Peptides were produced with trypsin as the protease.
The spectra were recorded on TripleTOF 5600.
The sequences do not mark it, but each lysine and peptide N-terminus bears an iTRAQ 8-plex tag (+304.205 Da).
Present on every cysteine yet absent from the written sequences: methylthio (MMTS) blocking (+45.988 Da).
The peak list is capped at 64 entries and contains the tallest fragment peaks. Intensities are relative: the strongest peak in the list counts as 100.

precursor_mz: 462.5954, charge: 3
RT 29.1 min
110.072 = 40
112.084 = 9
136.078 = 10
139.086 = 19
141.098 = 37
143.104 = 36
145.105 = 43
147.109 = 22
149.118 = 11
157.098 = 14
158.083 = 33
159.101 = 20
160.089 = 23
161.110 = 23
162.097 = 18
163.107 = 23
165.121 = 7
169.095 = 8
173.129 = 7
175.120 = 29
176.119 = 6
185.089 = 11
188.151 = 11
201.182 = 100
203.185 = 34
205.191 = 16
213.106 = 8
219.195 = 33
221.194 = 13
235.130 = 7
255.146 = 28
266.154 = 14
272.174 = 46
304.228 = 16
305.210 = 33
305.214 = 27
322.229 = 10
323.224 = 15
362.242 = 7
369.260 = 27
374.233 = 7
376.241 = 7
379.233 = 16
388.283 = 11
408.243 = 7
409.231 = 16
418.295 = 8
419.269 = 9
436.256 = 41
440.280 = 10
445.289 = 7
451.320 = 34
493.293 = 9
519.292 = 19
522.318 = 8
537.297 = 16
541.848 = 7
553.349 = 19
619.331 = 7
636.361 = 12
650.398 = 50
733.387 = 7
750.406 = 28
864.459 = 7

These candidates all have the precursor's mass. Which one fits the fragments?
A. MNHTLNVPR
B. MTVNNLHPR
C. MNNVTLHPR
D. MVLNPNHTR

B, MTVNNLHPR. In terms of matched b and y ions, the counts are 3 for A, 9 for B, 6 for C and 2 for D.

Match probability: 0.90
Fragment ions: H immonium at 110.072, y1 at 175.120, y2-NH3 at 255.146, y2 at 272.174, cleaved tag at 305.214, y3 at 409.231, b1 at 436.256, b2-H2O at 519.292, y4 at 522.318, b2 at 537.297, y5-NH3 at 619.331, b3 at 636.361, b4-NH3 at 733.387, b4 at 750.406, b5 at 864.459